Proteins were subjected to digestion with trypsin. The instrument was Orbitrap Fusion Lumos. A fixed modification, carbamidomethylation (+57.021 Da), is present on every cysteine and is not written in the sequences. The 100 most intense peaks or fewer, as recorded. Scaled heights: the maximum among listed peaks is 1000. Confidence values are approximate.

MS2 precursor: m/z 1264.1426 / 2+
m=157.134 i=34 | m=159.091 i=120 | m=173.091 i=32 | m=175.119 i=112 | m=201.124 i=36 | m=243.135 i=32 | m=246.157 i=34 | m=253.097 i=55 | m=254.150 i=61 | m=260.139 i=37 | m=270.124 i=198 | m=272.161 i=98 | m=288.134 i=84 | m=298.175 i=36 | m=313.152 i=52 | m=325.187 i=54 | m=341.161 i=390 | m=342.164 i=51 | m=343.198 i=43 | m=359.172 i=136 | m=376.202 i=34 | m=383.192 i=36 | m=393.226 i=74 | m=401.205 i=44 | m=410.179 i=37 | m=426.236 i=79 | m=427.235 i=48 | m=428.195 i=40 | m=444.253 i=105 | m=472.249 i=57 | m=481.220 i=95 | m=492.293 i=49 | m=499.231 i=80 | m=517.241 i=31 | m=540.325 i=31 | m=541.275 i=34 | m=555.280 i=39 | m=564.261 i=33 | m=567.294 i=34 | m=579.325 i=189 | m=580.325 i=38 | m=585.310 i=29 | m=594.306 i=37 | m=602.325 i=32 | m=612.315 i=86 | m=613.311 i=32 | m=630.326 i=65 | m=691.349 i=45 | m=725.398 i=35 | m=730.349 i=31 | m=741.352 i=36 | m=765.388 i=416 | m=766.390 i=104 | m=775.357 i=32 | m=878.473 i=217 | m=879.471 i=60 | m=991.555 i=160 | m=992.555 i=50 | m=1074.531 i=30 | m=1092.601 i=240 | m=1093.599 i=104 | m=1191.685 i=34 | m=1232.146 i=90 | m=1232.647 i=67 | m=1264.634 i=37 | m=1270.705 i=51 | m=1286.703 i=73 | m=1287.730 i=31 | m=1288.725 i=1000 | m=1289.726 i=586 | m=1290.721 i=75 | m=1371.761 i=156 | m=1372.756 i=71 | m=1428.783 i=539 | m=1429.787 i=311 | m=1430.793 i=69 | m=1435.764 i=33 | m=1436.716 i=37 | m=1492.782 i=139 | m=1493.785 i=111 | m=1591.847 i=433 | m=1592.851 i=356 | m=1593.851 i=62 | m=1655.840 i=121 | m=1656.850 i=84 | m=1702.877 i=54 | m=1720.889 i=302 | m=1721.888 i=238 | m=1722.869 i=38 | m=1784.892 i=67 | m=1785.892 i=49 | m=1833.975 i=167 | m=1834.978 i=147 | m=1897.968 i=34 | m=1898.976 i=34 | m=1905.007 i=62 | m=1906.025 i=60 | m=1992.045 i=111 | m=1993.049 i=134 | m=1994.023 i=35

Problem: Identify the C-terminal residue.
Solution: R, that is, arginine.

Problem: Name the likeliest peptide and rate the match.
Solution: WTAISALEYGM[Oxidation]PVTLIGESVFAR
Probability correct: 0.90

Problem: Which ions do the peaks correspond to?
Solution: 159.09 is imm(W) | 173.09 is int(TA) | 175.12 is y1+ | 201.12 is int(IS) | 243.14 is int(LE) | 246.16 is y2+ | 254.15 is int(AIS-H2O) | 260.14 is a2+ | 270.12 is b2-H2O+ | 272.16 is int(AIS) | 288.13 is b2+ | 298.18 is int(PVT) | 341.16 is b3-H2O+ | 342.16 is b3-H2O+ M+1 | 343.20 is int(AISA) | 359.17 is b3+ | 376.20 is y3-NH3+ | 393.23 is y3+ | 401.21 is int(SALE) | 472.25 is b4+ | 492.29 is y4+ | 541.28 is b5-H2O+ | 579.33 is y5+ | 580.33 is y5+ M+1 | 602.33 is a6+ | 612.32 is b6-H2O+ | 630.33 is b6+ | 691.35 is y6-NH3+ | 725.40 is b7-H2O+ | 765.39 is y7+ | 766.39 is y7+ M+1 | 878.47 is y8+ | 879.47 is y8+ M+1 | 991.56 is y9+ | 992.56 is y9+ M+1 | 1074.53 is b10-H2O+ | 1092.60 is y10+ | 1093.60 is y10+ M+1 | 1191.69 is y11+ | 1232.15 is p-CH4SO++ | 1232.65 is p-CH4SO++ M+1 | 1270.71 is y12-H2O+ | 1288.73 is y12+ | 1289.73 is y12+ M+1 | 1290.72 is y12+ M+2 | 1371.76 is y13-CH4SO+ | 1372.76 is y13-CH4SO+ M+1 | 1428.78 is y14-CH4SO+ | 1429.79 is y14-CH4SO+ M+1 | 1430.79 is y14-CH4SO+ M+2 | 1435.76 is y13+ | 1492.78 is y14+ | 1493.79 is y14+ M+1 | 1591.85 is y15-CH4SO+ | 1592.85 is y15-CH4SO+ M+1 | 1593.85 is y15-CH4SO+ M+2 | 1655.84 is y15+ | 1656.85 is y15+ M+1 | 1720.89 is y16-CH4SO+ | 1721.89 is y16-CH4SO+ M+1 | 1784.89 is y16+ | 1785.89 is y16+ M+1 | 1833.98 is y17-CH4SO+ | 1834.98 is y17-CH4SO+ M+1 | 1897.97 is y17+ | 1898.98 is y17+ M+1 | 1905.01 is y18-CH4SO+ | 1906.03 is y18-CH4SO+ M+1 | 1992.05 is y19-CH4SO+ | 1993.05 is y19-CH4SO+ M+1